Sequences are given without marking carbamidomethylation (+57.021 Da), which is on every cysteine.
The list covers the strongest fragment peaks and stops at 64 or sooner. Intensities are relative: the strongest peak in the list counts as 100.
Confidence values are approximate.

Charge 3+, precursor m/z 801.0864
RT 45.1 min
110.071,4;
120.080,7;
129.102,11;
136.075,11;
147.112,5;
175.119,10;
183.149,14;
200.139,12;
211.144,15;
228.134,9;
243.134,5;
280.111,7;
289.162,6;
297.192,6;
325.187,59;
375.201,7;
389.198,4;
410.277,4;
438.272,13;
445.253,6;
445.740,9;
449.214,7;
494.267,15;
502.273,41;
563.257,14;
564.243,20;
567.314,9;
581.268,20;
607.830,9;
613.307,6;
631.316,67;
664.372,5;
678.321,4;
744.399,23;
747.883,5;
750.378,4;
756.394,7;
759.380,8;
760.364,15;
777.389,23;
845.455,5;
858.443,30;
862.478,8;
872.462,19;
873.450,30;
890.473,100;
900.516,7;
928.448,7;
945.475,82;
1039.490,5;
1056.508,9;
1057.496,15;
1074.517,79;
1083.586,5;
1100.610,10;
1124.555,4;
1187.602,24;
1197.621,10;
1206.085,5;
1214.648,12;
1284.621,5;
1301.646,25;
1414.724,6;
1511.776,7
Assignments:
- 110.071: immonium H
- 175.119: y1
- 183.149: internal LP-CO
- 200.139: internal LN-CO
- 211.144: internal LP
- 228.134: internal LN
- 243.134: internal IE
- 289.162: y2
- 325.187: internal PLN
- 389.198: b7++
- 438.272: internal LPLN
- 445.253: y4
- 445.740: b8++
- 449.214: b4-NH3
- 494.267: b9++
- 502.273: y5
- 563.257: b5-H2O
- 564.243: b5-NH3
- 567.314: internal PLNIE
- 581.268: b5
- 607.830: b11++
- 613.307: y6-H2O
- 631.316: y6
- 664.372: b12++
- 678.321: b6
- 744.399: y7
- 747.883: y14-NH3++
- 756.394: y14++
- 759.380: b7-H2O
- 760.364: b7-NH3
- 777.389: b7
- 858.443: y8
- 862.478: y16++
- 872.462: b8-H2O
- 873.450: b8-NH3
- 890.473: b8
- 928.448: y9-NH3
- 945.475: y9
- 1056.508: y10-H2O
- 1057.496: y10-NH3
- 1074.517: y10
- 1083.586: b10-NH3
- 1100.610: b10
- 1187.602: y11
- 1197.621: b11-NH3
- 1214.648: b11
- 1284.621: y12-NH3
- 1301.646: y12
- 1414.724: y13
- 1511.776: y14
Sequences that fit:
1. QSLHDPVLPLNIESNIEGGVNR - confident, 99%
Elemental formula: C103H169N31O35 | Theoretical neutral mass: 2400.2397 Da | Error: -1.0 ppm | Explained intensity: 91% | Protein: Phosphomannomutase/phosphoglucomutase (CTM50_11580, A0A2D3NE10) | Protein's organism: Prevotella intermedia

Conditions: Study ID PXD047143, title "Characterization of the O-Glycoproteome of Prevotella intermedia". The specimen is from Prevotella intermedia ATCC 25611 = DSM 20706. Sample conditions: strain: ATCC 25611. The sample was digested using trypsin. Tandem mass spectra were obtained on Orbitrap Fusion Lumos.